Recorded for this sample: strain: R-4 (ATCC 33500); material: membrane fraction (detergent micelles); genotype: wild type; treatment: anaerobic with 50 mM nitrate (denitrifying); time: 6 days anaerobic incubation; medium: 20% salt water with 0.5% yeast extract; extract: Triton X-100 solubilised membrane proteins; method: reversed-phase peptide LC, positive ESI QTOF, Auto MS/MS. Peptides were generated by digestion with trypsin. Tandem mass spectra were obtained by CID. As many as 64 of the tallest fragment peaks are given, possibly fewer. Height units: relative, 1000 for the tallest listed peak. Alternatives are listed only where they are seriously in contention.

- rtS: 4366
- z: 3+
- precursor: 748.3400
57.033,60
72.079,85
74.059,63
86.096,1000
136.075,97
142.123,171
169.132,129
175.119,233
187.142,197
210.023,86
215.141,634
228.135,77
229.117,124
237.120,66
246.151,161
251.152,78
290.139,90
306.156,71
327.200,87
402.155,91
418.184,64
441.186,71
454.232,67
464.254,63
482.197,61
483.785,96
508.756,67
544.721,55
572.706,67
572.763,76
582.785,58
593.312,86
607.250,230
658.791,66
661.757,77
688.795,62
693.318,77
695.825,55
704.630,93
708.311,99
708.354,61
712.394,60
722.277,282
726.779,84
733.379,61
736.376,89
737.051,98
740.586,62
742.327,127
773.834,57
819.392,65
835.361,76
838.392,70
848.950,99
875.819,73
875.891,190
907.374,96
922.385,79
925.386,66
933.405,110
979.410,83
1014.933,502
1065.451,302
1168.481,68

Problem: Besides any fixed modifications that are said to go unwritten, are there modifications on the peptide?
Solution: Negative.

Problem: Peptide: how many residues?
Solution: The peptide has 20 residues.

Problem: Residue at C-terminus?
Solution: Arginine, symbol R.

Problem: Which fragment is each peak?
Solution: 74.059: imm(T) | 86.096: imm(L/I) | 136.075: imm(Y) | 175.119: y1 | 187.142: a2 | 215.141: b2 | 229.117: internal LD | 402.155: y3-NH3 | 418.184: y7^2 | 607.250: y5 | 695.825: b13-H2O^2 | 722.277: y6 | 742.327: precursor-H2O^3 | 773.834: y14^2 | 835.361: y7 | 838.392: b16-H2O^2 | 875.891: y16^2 | 922.385: y8 | 933.405: y17^2 | 979.410: y9 | 1014.933: y18^2 | 1065.451: y19^2

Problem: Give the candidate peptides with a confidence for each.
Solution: ITYDGFEHTSLGSLDGMEDR
Chance of being right: 0.99

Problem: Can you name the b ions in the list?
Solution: b2.

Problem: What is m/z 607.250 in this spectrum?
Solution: m/z 607.250 is labelled y5, which refers to the last 5 residues (GMEDR), charge 1+.

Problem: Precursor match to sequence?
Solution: The calculated m/z is 748.3356, so the error is +5.9 ppm.